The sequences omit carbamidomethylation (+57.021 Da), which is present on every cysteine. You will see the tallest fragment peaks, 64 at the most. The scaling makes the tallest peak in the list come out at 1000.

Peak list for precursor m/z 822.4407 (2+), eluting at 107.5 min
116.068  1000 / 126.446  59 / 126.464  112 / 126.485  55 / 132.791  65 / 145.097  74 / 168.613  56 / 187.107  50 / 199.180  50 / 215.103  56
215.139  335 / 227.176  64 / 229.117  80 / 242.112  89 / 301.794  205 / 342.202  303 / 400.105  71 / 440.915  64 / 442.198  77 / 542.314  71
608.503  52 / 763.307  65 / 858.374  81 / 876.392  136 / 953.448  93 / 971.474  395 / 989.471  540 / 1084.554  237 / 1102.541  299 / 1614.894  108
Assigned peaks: 116.068 -> y1, 145.097 -> a2, 187.107 -> internal-DV-CO, 199.180 -> internal-LL-CO, 215.103 -> internal-DV, 215.139 -> y2, 227.176 -> internal-LL, 229.117 -> internal-DL, 242.112 -> b3-H2O, 342.202 -> internal-DLL, 442.198 -> b5-H2O, 542.314 -> y5, 763.307 -> b8, 858.374 -> b9-H2O, 876.392 -> b9, 971.474 -> b10-H2O, 989.471 -> b10, 1084.554 -> b11-H2O, 1102.541 -> b11
Candidate sequences:
#1 ATSAETSDLLLLDVVP | fairly high, 90%
Modifications: none | Molecular formula: C72H122N16O27 | Precursor error: +0.2 ppm | Intensity explained: 81% | Bond coverage: 6 of 15 | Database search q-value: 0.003 | Order not fixed by the main ion series: A1-D8, L12-V14

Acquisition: The biological material was derived from Sordaria macrospora. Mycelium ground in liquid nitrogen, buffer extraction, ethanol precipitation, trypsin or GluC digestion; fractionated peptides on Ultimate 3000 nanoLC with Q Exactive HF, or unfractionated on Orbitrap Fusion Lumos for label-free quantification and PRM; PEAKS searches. The sample: strain: R19027 (wild type); genotype: wild type; genome: PRJNA391581; material: mycelium; time: 7 days; medium: BMM liquid medium; method: trypsin digestion, pH 8. Proteins were subjected to digestion with trypsin.